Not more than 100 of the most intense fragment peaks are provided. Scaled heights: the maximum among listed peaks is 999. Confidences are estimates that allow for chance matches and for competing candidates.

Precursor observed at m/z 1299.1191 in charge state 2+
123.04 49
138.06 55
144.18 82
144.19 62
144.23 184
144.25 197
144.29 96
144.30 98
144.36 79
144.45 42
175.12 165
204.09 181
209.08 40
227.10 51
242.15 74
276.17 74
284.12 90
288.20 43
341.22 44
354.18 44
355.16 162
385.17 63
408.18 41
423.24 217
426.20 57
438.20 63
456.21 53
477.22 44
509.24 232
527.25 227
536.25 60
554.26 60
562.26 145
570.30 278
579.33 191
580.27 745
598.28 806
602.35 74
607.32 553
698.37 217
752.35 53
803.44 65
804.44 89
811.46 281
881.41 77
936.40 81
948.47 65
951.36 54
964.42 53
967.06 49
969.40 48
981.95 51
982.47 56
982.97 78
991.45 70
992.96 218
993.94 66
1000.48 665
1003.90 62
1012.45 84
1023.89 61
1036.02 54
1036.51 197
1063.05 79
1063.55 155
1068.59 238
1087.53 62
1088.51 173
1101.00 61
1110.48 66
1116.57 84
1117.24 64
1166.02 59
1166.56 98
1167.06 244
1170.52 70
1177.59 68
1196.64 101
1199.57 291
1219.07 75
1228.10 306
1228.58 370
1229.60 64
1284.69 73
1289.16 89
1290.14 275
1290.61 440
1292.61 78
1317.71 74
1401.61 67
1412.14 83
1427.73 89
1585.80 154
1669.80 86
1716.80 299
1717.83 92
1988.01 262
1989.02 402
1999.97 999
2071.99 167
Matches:
* AAGPETAPGEMGTGSSGAGTVLQFFTR 0.99
Modifications: none
Calculated monoisotopic mass: 2596.2228 Da
Precursor error: +0.3 ppm
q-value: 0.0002
Protein: CACN subunit beta associated regulatory protein (Cbarp, F1MAS1)
Protein positions: 260-286
Observed mass: 2596.224 Da
Fragment ions: 1999.97 y20; 598.28 b7; 580.27 b7-H2O; 1000.48 y20²⁺; 1290.61 precursor-NH3²⁺; 1228.10 y25²⁺; 1199.57 y24²⁺; 811.46 y6; 570.30 y4; 1290.14 precursor-H2O²⁺; 1068.59 y9; 509.24 b6-H2O; 527.25 b6; 698.37 y5; 423.24 y3; 175.12 y1; 355.16 int AGPE; 1585.80 y16; 1196.64 y11; 284.12 int GPE; 1427.73 y14; 1012.45 b11; 881.41 b10; 1219.07 y25-H2O²⁺; 276.17 y2; 242.15 int LQ; 1170.52 b13; 1401.61 b16; 385.17 int GPET; 426.20 b5; 1036.02 y21²⁺; 752.35 b9; 227.10 int PE; 341.22 int VLQ; 408.18 b5-H2O

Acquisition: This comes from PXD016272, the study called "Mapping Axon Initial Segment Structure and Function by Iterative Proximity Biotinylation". Origin (species): Rattus norvegicus. Experimental condition: strain: Sprague-Dawley; material: primary hippocampal neurons; extract: streptavidin pull-down of biotinylated proteins. Protein digestion was performed with trypsin. Fragmentation | HCD.